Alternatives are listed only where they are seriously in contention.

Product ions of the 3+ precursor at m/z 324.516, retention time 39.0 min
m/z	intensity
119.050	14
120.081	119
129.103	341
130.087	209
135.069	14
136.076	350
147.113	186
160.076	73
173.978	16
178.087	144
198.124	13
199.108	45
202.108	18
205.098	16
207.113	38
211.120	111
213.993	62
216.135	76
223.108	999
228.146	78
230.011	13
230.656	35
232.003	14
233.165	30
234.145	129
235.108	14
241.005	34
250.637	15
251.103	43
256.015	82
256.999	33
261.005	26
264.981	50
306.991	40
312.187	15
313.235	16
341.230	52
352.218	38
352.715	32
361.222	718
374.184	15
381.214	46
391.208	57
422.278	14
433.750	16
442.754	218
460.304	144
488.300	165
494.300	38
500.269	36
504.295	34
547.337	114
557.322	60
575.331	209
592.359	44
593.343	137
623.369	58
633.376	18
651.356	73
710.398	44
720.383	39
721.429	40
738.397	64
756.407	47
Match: SYARLFSK
Chance of being right: 99%
Mods: none | Bonds covered: 6 of 7 | Protein: SUMO-activating enzyme subunit 2 (UBA2, Q9UBT2) | Protein positions: 317-324 | Measured neutral mass: 970.526 Da
Annotated peaks:
120.081 imm. F
129.103 y_1-H2O
130.087 y_1-NH3
136.076 imm. Y
147.113 y_1
207.113 internal YA-CO
216.135 y_2-H2O
223.108 a_2
228.146 internal AR
234.145 y_2
235.108 internal YA
251.103 b_2
341.230 internal ARL
352.218 y_6-H2O^2
361.222 y_6^2
381.214 y_3
391.208 internal YAR
433.750 y_7-H2O^2
442.754 y_7^2
488.300 internal ARLF
494.300 y_4
504.295 internal YARL
633.376 y_5-NH3
710.398 a_6
720.383 b_6-H2O
738.397 b_6

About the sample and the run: Origin (species): Homo sapiens. For digestion, trypsin was used. Which fragmentation method? HCD.